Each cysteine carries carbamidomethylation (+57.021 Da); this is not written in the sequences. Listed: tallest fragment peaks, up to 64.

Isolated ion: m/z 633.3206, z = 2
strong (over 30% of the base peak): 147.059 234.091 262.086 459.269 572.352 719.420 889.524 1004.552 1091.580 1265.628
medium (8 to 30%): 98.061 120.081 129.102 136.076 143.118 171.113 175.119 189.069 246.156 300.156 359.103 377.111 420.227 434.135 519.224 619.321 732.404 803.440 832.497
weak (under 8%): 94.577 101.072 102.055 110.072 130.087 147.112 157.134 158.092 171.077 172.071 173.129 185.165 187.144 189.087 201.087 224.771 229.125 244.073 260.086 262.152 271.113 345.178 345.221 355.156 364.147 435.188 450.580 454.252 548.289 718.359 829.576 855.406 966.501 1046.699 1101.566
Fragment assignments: 120.081 = immonium F; 143.118 = int(GL-CO); 147.059 = a1; 158.092 = y1-NH3; 171.113 = int(GL); 175.119 = y1; 229.125 = y2-NH3; 234.091 = a2; 244.073 = b2-H2O; 246.156 = y2; 260.086 = int(SDG); 262.086 = b2; 345.221 = y3; 359.103 = b3-H2O; 377.111 = b3; 434.135 = b4; 459.269 = y4; 572.352 = y5; 719.420 = y6; 832.497 = y7; 889.524 = y8; 1004.552 = y9; 1091.580 = y10; 1265.628 = p
Top hit: (carb)-MSDGLFLNVAR
Conf.: fairly high, 85%
Other candidates: none found
PTMs: carbamylation on the N-terminus
Theoretical neutral mass: 1264.6234 Da
Precursor mass error: +2.6 ppm
Intensity explained: 74%
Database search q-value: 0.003
Order not fixed by the main ion series: none

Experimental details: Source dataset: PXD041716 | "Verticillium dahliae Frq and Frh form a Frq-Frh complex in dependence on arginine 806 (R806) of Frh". Source species: Verticillium dahliae JR2. Sample conditions: strain: JR2; material: mycelium; medium: simulated xylem medium; time: 2 days; extract: GFP pull-down eluate. Enzyme used for proteolysis: trypsin. Measurements were performed with Q Exactive HF as the instrument. These are deconvoluted peaks, so an ion of higher charge, the precursor included, can appear at its 1+ m/z.